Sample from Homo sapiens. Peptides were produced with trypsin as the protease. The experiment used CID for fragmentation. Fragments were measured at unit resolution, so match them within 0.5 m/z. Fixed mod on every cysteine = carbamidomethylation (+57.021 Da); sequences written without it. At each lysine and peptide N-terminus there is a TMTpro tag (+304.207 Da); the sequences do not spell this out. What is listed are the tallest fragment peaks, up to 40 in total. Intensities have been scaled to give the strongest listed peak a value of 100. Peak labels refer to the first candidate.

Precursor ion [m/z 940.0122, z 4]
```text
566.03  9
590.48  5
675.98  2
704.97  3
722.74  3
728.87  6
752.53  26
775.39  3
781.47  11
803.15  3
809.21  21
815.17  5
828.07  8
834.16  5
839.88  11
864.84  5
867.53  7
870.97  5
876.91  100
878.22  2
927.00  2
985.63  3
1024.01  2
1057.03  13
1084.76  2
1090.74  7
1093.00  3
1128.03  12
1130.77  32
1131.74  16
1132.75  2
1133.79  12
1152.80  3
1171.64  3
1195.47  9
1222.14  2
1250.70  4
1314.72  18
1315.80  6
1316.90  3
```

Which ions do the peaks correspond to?
y5	590.48
y10	1130.77
y10++	566.03
b13++	1128.03
b14++ +S	1171.64
b14+++	781.47
b17++ +TGQ	1314.72
b17+++	876.91
b26+++	1195.47
y14++ or b13+++	752.53
b11++ or b22+++	1057.03
y10 isotope	1131.74

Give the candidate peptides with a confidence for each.
KKEGVILTNESAASTGQPDNDVTEGQR
Reliability: 99%

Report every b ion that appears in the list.
b13, b14, b17 and b26.

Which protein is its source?
RNA cytosine C(5)-methyltransferase NSUN2 (NSUN2, Q08J23), residues 711 to 737.

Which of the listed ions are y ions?
y5 and y10.